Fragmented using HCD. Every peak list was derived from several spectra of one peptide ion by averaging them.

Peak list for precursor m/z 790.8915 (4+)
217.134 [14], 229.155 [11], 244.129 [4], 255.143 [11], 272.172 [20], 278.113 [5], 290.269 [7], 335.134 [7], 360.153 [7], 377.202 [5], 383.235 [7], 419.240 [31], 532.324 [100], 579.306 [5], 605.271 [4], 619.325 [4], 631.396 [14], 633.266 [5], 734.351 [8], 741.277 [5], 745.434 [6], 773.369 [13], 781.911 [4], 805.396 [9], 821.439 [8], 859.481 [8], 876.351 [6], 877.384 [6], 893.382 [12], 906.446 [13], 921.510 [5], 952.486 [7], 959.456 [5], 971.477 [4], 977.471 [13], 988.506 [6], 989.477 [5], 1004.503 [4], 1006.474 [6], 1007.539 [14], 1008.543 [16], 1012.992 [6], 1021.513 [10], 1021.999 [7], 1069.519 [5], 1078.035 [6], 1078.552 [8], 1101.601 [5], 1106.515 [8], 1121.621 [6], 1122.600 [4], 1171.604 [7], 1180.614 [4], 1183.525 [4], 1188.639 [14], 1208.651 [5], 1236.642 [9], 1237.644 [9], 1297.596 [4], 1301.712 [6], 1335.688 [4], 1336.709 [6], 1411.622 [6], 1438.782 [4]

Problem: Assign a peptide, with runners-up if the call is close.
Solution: AMYNGINELIDDLMEHISLENNVLFPR
Chance of being right: 99%
Other contenders: n/a

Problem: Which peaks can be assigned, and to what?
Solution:
  255.14 y2-NH3
  272.17 y2
  278.11 internal-YN
  335.13 internal-YNG
  360.15 internal-DLM
  419.24 y3
  532.32 y4
  631.40 y5
  633.27 b6-NH3
  745.43 y6
  859.48 y7
  876.35 b8-NH3
  893.38 b8
  971.48 y8-NH3
  988.51 y8
  1006.47 b9
  1012.99 y17-NH3^2+
  1021.51 y17^2+
  1022.00 y17^2+ isotope
  1069.52 y18-NH3^2+
  1078.04 y18^2+
  1078.55 y18^2+ isotope
  1101.60 y9
  1171.60 y10-NH3
  1188.64 y10
  1301.71 y11
  1438.78 y12

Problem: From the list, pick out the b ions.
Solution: b8 and b9.

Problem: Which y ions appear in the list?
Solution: y2, y3, y4, y5, y6, y7, y8, y9, y10, y11, y12, y17 and y18.

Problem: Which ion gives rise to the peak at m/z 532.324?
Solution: At m/z 532.324: y4, corresponding to the last 4 residues (LFPR), charge 1+.